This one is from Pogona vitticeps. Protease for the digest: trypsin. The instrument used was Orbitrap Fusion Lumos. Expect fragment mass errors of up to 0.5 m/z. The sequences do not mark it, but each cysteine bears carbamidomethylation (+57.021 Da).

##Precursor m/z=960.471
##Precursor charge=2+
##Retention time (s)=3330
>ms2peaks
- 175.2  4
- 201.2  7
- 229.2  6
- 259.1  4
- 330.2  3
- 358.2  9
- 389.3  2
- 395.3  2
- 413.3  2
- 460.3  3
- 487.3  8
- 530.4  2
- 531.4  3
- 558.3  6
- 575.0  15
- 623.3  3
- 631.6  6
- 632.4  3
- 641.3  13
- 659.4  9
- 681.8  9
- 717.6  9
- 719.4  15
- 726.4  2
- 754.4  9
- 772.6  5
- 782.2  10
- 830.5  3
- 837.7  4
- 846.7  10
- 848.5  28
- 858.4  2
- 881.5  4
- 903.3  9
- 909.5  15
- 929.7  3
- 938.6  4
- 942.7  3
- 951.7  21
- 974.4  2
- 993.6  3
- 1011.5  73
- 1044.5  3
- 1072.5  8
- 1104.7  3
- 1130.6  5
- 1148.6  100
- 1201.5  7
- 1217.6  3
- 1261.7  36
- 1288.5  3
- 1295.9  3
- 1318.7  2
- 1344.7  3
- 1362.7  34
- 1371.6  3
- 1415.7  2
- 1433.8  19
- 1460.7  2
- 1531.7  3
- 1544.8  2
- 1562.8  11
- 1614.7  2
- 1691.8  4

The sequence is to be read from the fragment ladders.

The precursor is at m/z 960.471, its charge is 2+, and its neutral mass is 1918.927 Da.

y ions in order from the C-terminus, measured from water plus a proton (19.018):
y1 175.2: +156.2 = R
y3 389.3: +214.1 = a gap that may be D + V, or L/I + T (this step gives no order)
y4 460.3: +71.0 = A
y5 531.4: +71.1 = A
y6 632.4: +101.0 = T
y7 719.4: +87.0 = S
y8 848.5: +129.1 = E
y9 1011.5: +163.0 = Y
y10 1148.6: +137.1 = H
y11 1261.7: +113.1 = L/I
y12 1362.7: +101.0 = T
y13 1433.8: +71.1 = A
y14 1562.8: +129.0 = E
y15 1691.8: +129.0 = E
From: last y ion; to: whole peptide (MH+); difference: 228.1 = a gap that may be D + L/I, or E + V, or M + P, or N + N (this step gives no order)

b series, N-terminal end first, starting from the mass of a proton (1.007):
b2 229.2: +228.2 = a gap that may be D + L/I, or E + V, or M + P, or N + N (this step gives no order)
b3 358.2: +129.0 = E
b4 487.3: +129.1 = E
b5 558.3: +71.0 = A
b6 659.4: +101.1 = T
b8 909.5: +250.1 = a gap that may be H + L/I, or S + Y (this step gives no order)
b9 1072.5: +163.0 = Y
b10 1201.5: +129.0 = E
b11 1288.5: +87.0 = S
b13 1460.7: +172.2 = a gap that may be A + T, or D + G (this step gives no order)
b14 1531.7: +71.0 = A
Subtracting water and the last b ion from MH+: 370.2 = a gap that this step does not resolve

The steps fix {228.2}EEATLHYESTAA{214.1}R, where a mass stands for residues that they leave open. Leu and Ile weigh the same, so both are written L.

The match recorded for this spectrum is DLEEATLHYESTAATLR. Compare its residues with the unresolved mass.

228.2 = DL (calculated 228.111)
214.1 = TL (calculated 214.132)
Whole peptide: calculated 1918.927 Da, measured 1918.927.

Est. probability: 0.99
Assigned peaks: 1148.6 y10 | 1011.5 y9 | 1261.7 y11 | 1362.7 y12 | 848.5 y8 | 951.7 prec-H2O^2 | 1433.8 y13 | 719.4 y7 | 909.5 b8 | 575.0 y10^2 | 641.3 b6-H2O | 1562.8 y14 | 846.7 y15^2 | 782.2 y14^2 | 754.4 b7-H2O | 717.6 y13^2 | 903.3 y16^2 | 659.4 b6 | 681.8 y12^2 | 358.2 b3 | 1072.5 b9 | 487.3 b4 | 201.2 a2 | 1201.5 b10 | 229.2 b2 | 558.3 b5 | 1130.6 y10-H2O | 1691.8 y15 | 881.5 a8 | 175.2 y1 | 330.2 a3 | 993.6 y9-H2O | 460.3 y4 | 531.4 y5 | 1531.7 b14 | 830.5 y8-H2O | 1344.7 y12-H2O | 1288.5 b11 | 1371.6 b12-H2O | 1044.5 a9 | 632.4 y6 | 389.3 y3 | 1415.7 y13-H2O | 1460.7 b13 | 1614.7 b15-H2O | 530.4 a5 | 1544.8 y14-H2O